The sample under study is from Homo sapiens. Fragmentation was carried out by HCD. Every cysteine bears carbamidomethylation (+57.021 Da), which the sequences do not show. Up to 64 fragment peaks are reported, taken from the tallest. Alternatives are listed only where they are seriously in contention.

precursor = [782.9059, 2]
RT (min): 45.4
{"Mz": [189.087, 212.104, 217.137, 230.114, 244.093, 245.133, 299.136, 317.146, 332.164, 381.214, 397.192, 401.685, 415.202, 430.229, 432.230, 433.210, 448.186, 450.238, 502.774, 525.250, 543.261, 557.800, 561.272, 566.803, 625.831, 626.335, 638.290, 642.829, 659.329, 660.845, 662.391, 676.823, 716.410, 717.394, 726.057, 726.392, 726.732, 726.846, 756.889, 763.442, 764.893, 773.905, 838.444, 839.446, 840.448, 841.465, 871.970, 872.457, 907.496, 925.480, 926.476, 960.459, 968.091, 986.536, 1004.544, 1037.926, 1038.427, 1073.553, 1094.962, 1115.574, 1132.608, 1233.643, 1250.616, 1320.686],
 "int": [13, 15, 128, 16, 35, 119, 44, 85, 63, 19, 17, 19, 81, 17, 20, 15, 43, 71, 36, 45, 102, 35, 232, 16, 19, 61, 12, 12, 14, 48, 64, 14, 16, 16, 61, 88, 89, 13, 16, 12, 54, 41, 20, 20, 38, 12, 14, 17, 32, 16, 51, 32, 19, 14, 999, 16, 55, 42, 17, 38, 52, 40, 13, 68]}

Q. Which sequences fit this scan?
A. MISTQPGSTPLASFK
Est. probability: 0.99

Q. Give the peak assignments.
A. 189.09 -> ST internal; 212.10 -> TQ-H2O internal; 217.14 -> a(2); 230.11 -> TQ internal; 245.13 -> b(2); 299.14 -> STQ-H2O internal; 317.15 -> STQ internal; 332.16 -> b(3); 381.21 -> y(3); 415.20 -> b(4)-H2O; 430.23 -> ISTQ internal; 433.21 -> b(4); 502.77 -> y(10) 2+; 543.26 -> b(5)-H2O; 557.80 -> y(11)-H2O 2+; 561.27 -> b(5); 566.80 -> y(11) 2+; 660.85 -> y(13) 2+; 662.39 -> y(6); 717.39 -> y(14) 2+; 763.44 -> y(7); 773.91 -> precursor-H2O 2+; 907.50 -> y(9); 986.54 -> y(10)-H2O; 1004.54 -> y(10); 1115.57 -> y(11)-NH3; 1132.61 -> y(11); 1233.64 -> y(12); 1320.69 -> y(13)